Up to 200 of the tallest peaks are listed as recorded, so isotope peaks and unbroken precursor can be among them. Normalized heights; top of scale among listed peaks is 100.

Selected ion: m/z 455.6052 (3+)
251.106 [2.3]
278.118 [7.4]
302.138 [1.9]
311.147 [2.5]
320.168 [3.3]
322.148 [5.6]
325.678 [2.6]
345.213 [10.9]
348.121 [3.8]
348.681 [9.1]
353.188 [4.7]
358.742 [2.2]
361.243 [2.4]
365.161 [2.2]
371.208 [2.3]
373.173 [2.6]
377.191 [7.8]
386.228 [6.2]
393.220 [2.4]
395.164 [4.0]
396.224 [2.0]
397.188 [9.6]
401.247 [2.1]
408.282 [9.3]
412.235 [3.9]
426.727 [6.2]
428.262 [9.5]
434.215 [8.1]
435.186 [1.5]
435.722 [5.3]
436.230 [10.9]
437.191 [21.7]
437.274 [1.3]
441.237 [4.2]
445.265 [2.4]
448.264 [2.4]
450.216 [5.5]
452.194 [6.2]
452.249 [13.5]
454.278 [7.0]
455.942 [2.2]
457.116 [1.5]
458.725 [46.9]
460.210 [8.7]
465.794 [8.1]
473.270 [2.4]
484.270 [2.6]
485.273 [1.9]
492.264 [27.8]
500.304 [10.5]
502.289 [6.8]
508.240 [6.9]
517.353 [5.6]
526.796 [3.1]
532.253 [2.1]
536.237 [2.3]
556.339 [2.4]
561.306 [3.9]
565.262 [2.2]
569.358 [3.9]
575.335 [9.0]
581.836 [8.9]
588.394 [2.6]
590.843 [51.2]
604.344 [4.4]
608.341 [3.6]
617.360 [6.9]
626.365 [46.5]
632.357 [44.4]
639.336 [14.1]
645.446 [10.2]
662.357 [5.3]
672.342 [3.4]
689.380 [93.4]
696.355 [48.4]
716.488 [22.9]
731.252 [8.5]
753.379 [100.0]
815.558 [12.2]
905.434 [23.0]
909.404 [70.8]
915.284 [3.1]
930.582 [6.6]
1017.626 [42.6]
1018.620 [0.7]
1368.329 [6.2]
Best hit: IAYSDVAKRLTK
Confidence in the match: 99%
Mods: none | Formula: C61H105N17O18 | Monoisotopic mass: 1363.7823 Da | Intensity explained: 25% | Bonds covered: 9 of 11 | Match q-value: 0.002 | Protein match: Chloride intracellular channel protein 4 (Cadr_000013427, A0A5N4DD00) | Organism: Camelus dromedarius | Observed mass: 1363.794 Da | Order taken from the database: L10-K12
Identified fragments:
361.243 y3 +LTK
517.353 y4 +R
645.446 y5 +K
716.488 y6 +A
358.742 y6²⁺
815.558 y7 +V
408.282 y7²⁺
930.582 y8 +D
465.794 y8²⁺
1017.626 y9 +S
590.843 y10²⁺ +Y
626.365 y11²⁺ +A
500.304 y9-H2O²⁺
581.836 y10-H2O²⁺
617.360 y11-H2O²⁺
532.253 b5-H2O
302.138 SDV internal
322.148 AYS internal
373.173 SDVA internal
1018.620 y9 isotope

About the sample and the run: Species sampled: Camelus dromedarius. Conditions of this sample: run type: fraction series; material: supraoptic nucleus; setting: summer; extract: aqueous 2,5-dihydroxybenzoic acid extract, C18 HPLC fraction. Sample preparation did not include digestion with a protease. The measurements were made on impact HD.